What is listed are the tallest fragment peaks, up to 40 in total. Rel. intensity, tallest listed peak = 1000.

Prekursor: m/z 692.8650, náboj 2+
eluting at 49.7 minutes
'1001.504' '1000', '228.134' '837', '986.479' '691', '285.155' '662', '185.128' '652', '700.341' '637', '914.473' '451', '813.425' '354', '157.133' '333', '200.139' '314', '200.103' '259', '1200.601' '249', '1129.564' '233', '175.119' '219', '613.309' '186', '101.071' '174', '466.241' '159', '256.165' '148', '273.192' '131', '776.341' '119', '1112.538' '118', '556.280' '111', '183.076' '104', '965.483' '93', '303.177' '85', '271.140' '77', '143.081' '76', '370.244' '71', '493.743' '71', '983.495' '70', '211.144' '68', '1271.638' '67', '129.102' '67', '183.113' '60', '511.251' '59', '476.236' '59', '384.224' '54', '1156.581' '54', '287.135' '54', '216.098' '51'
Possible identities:
  LAAQSTLSFYQR (0.99)
Elemental formula: C62H97N17O19 | Monoisotopic mass: 1383.7147 Da | Precursor mass error: +0.6 ppm | Intensity explained: 63% | Bonds covered: 11 of 11 | Source protein: Thyroglobulin (TG, P01266) | Location: 996-1007 | Organism: Homo sapiens | Order not shown by the fragments: none
Peak identities:
| m/z | ion |
|---|---|
| 175.119 | y1 |
| 303.177 | y2 |
| 466.241 | y3 |
| 613.309 | y4 |
| 700.341 | y5 |
| 813.425 | y6 |
| 914.473 | y7 |
| 1001.504 | y8 |
| 1129.564 | y9 |
| 1200.601 | y10 |
| 1271.638 | y11 |
| 185.128 | b2 |
| 256.165 | b3 |
| 384.224 | b4 |
| 983.495 | y8-H2O |
| 1112.538 | y9-NH3 |
| 556.280 | y9-H2O²⁺ |
| 157.133 | a2 |
| 143.081 | int AA |
| 200.103 | int AQ |
| 216.098 | int QS |
| 271.140 | int AAQ |
| 287.135 | int AQS |
| 511.251 | int LSFY |
| 101.071 | Imm-Q |
Further peaks fit a co-eluting peptide: NLGIPLGQDAEEK [z=2] - b2 228.134, b3 285.155, y4 476.236, y7 776.341, y9 986.479, y11 1156.581

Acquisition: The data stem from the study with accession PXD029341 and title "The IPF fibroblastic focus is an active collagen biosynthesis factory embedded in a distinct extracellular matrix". This sample is of Homo sapiens origin. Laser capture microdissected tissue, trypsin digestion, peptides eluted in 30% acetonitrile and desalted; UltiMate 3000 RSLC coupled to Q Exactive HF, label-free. Sample details: material: lung tissue, laser capture microdissected; clinical group: non-fibrotic control. Protease used: trypsin. MS/MS on Q Exactive HF, fragmentation by HCD.